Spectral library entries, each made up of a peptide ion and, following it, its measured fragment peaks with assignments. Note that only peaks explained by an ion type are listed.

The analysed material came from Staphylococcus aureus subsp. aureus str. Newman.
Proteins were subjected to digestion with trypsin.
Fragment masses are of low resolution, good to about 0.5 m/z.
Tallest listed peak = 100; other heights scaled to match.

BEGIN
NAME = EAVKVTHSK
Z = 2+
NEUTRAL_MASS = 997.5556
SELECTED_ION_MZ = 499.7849
234.19|2 y2
472.54|10 y4
490.75|100 parent-H2O 2+
509.36|3 b5-H2O
571.49|10 y5
572.45|2 y5 M+1
699.52|6 y6
700.55|2 y6 M+1
747.57|3 b7-H2O
765.65|4 b7
834.62|4 b8-H2O
852.52|2 b8
END
Estimated confidence: firm

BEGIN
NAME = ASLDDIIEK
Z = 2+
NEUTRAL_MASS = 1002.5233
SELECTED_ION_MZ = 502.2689
147.15|2 y1
159.10|9 b2
254.20|17 b3-H2O
258.19|4 y2-H2O
272.26|4 b3
276.21|7 y2
387.27|10 b4
389.30|13 y3
423.30|52 y7 2+
466.81|22 y8 2+
484.33|17 b5-H2O
493.32|100 parent-H2O 2+
597.28|6 b6-H2O
615.45|8 b6
617.52|21 y5
728.62|3 b7
732.49|93 y6
733.42|4 y6 M+1
839.60|3 b8-H2O
845.60|95 y7
857.51|8 b8
914.61|2 y8-H2O
932.63|11 y8
END
Estimated confidence: firm

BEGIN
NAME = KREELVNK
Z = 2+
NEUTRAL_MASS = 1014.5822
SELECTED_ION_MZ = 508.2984
243.15|2 y2-H2O
244.19|7 y2-NH3
261.14|10 y2
435.52|12 b7 2+ or y7-H2O 2+
444.12|31 y7 2+
499.12|100 parent-H2O 2+
543.33|9 b4
602.49|3 y5
656.33|10 b5
731.49|3 y6
738.53|4 b6-NH3
755.53|42 b6
756.54|4 b6 M+1
852.63|6 b7-NH3
869.61|21 b7
870.63|15 b7 M+1
887.71|11 y7
END
Estimated confidence: firm

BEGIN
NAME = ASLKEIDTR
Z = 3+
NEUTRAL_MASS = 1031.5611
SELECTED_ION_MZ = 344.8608
131.12|3 a2
159.12|10 b2
175.07|2 y1
276.17|17 y2
312.73|8 b6-H2O 2+
321.78|24 b6 2+
381.19|10 y6 2+
391.19|16 y3
437.80|100 y7 2+
472.32|12 y8-H2O 2+
481.27|48 y8 2+
529.32|5 b5
633.30|4 y5
END
Estimated confidence: firm